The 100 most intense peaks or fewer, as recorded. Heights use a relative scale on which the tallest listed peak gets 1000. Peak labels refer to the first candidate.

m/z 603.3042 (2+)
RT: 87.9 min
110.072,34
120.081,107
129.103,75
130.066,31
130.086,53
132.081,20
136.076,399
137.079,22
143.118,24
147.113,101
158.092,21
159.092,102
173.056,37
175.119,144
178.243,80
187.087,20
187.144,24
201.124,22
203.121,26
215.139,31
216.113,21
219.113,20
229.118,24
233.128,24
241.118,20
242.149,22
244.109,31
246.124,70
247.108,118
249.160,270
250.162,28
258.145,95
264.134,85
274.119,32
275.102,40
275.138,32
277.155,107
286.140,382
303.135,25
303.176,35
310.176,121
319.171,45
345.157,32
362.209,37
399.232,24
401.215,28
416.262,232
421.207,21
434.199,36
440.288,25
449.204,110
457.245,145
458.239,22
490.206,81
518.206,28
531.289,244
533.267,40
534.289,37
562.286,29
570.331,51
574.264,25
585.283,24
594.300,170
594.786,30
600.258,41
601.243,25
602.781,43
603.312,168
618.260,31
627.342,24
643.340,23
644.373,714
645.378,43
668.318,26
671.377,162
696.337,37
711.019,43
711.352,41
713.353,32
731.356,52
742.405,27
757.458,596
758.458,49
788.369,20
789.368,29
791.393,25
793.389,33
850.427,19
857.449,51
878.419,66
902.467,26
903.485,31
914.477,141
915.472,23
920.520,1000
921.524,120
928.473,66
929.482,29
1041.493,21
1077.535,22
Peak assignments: y1 +K = 147.113 | y2 +Y = 310.176 | y3 +F = 457.245 | y4 +I = 570.331 | y5 +T = 671.377 | y6 +W = 857.449 | y7 +G = 914.477 | y8 +Y = 1077.535 | y1-H2O = 129.103 | y1-NH3 = 130.086 | y4-NH3++ = 277.155 | b2-H2O = 274.119 | b2-NH3 = 275.102 | b4-NH3 = 518.206 | b6-H2O = 731.356 | b7-H2O = 878.419 | a2 = 264.134 | p-H2O++ = 594.300 | p-NH3++ = 594.786 | internal GWT = 345.157 | internal TIF = 362.209 | internal GWTI = 458.239 | F immonium = 120.081 | Y immonium = 136.076 | W immonium = 159.092 | Y immonium isotope = 137.079 | y7 isotope = 915.472
Likeliest peptide: QYGWTIFYK
Reliability: 0.99
Calculated mass: 1204.5917 Da
Precursor error: +1.8 ppm
Backbone bonds with an ion: 8 of 8
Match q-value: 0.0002
Order not fixed by the main ion series: none

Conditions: Species sampled: Moorella thermoacetica ATCC 39073. Sample conditions: strain: ATCC 39073. Enzyme: trypsin. The fragmentation method was HCD, and the measurements were made on Orbitrap Fusion Lumos.